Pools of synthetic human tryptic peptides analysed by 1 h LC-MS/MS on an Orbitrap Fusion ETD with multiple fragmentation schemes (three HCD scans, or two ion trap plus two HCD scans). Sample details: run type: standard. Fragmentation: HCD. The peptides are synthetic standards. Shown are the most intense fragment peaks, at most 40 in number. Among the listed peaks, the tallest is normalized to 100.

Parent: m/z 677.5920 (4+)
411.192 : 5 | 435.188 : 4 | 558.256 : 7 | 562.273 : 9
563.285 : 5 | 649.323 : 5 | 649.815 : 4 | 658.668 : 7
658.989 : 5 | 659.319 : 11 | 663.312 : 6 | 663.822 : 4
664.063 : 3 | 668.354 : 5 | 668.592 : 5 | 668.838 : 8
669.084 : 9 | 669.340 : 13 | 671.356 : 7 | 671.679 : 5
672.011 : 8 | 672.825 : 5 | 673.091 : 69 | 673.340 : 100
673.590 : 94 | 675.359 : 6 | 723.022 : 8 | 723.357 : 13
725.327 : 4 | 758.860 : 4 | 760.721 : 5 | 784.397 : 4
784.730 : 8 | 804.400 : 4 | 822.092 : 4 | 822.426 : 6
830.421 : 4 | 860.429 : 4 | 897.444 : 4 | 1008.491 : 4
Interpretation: QDLAIVEHTEPRVAESQELSNWR
Estimated confidence: 90%
Calculated mass: 2706.3362 Da
Precursor mass error: +1.0 ppm
Backbone bonds with an ion: 8 of 22
Neutral mass: 2706.339 Da
Peak identities:
b4-NH3 411.192
y4 562.273
p-H2O(4+) 673.091
p-NH3(4+) 673.340
p-NH3(4+) isotope 673.590
y5 675.359
y18(3+) 723.022
y18(3+) isotope 723.357
y19(3+) 760.721
y20(3+) 784.397
y20(3+) isotope 784.730
y6 804.400
y21(3+) 822.092
y21(3+) isotope 822.426
y22(3+) 860.429
b18-NH3(2+) 1008.491